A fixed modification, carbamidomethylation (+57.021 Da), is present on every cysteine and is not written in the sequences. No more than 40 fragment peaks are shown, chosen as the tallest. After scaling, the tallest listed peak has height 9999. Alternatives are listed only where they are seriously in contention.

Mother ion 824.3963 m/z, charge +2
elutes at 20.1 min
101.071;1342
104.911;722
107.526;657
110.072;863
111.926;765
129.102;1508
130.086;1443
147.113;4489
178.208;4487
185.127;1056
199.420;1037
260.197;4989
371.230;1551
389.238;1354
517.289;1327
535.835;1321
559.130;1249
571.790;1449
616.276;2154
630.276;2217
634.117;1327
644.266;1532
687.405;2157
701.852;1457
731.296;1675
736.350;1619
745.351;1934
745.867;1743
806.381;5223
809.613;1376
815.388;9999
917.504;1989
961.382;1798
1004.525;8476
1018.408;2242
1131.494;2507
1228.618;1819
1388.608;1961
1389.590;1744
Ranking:
- ASSSSHSSTEGLQELK	99%
Formula: C66H110N20O29 | Monoisotopic mass: 1646.7748 Da | Precursor mass error: +2.0 ppm | Bond coverage: 11 of 15 | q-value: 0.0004 | Observed mass: 1646.778 Da | Cleavage: one end was not made by the enzyme | Residues whose order the peaks leave open: A1-S2, H6-S7, T9-E10
Peak labels: imm. Q 101.071, imm. H 110.072, y1-H2O 129.102, y1-NH3 130.086, y1 147.113, y2 260.197, y3-H2O 371.230, y3 389.238, y4 517.289, a7 616.276, b13^2+ 630.276, b7 644.266, y6 687.405, y13^2+ 701.852, b8 731.296, y14-H2O^2+ 736.350, y14^2+ 745.351, precursor-H2O^2+ 815.388, y8 917.504, b10 961.382, y9 1004.525, b11 1018.408, b12 1131.494, y11 1228.618, b14 1388.608, b14 M+1 1389.590

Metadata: Experimental condition: run type: standard; material: synthetic tryptic peptide pool. Mass spectrometer Orbitrap Fusion ETD, fragmentation HCD. Material: synthetic peptides.